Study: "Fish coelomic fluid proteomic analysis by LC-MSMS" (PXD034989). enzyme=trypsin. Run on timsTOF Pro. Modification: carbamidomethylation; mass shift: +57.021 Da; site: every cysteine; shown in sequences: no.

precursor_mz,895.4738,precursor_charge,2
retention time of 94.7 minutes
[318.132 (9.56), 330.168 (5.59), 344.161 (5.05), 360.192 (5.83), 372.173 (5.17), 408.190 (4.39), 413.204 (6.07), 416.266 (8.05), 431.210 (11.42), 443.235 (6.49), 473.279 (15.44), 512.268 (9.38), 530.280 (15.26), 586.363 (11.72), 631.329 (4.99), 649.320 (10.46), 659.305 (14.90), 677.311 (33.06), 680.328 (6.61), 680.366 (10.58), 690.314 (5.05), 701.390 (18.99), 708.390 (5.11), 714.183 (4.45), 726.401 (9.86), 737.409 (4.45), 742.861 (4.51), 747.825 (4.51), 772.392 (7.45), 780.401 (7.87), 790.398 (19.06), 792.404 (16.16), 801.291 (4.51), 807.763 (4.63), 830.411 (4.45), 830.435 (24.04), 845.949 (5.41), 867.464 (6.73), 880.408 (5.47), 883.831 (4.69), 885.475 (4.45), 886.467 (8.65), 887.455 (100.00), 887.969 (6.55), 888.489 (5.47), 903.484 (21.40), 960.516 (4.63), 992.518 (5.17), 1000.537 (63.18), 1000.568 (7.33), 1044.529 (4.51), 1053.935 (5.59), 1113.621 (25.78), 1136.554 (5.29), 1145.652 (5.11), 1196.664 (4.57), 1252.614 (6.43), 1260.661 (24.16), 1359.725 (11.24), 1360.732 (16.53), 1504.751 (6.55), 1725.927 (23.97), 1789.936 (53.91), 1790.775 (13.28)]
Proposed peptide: TTDIVM[Oxidation]ILGEDLGQLR 99%
Precursor error: +2.2 ppm; Matched intensity: 72%; Backbone bonds with an ion: 11 of 15
Peak assignments: b3 at 318.132, int(IVM[Oxidation]) at 360.192, b4-H2O at 413.204, y3 at 416.266, b4 at 431.210, y4 at 473.279, b5-H2O at 512.268, b5 at 530.280, y5 at 586.363, a6 at 649.320, b6-H2O at 659.305, b6 at 677.311, y12++ at 680.366, y6 at 701.390, b7-CH4SO at 726.401, b7-H2O at 772.392, b7 at 790.398, y7 at 830.435, b8-H2O at 885.475, prec-H2O++ at 886.467, y8 at 887.455, b8 at 903.484, b9 at 960.516, y9 at 1000.537, y10 at 1113.621, y11-CH4SO at 1196.664, y11 at 1260.661, y12 at 1359.725, y12 isotope at 1360.732, prec at 1789.936